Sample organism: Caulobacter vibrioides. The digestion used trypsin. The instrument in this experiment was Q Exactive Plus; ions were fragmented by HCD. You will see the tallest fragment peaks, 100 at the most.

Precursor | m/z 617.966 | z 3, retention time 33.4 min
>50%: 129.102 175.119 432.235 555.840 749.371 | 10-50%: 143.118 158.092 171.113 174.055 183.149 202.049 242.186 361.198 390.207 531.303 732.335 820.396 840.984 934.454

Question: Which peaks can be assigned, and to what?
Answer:
  175.119 y1 +R
  361.198 y2 +W
  432.235 y3 +A
  531.303 y4 +V
  749.371 y5 +W(+31.99)
  934.454 y7 +NA
  242.186 b2 +KI
  158.092 y1-NH3
  143.118 VA-CO internal
  171.113 VA internal

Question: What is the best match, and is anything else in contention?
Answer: KIVSDGNGM(+15.99)NAW(+31.99)VAWR
Match confidence: high

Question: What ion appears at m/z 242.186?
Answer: What appears at m/z 242.186 is b2, namely the first 2 residues (KI), charge 1+.

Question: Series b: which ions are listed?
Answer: b2.

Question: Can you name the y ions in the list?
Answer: y1, y2, y3, y4, y5 and y7.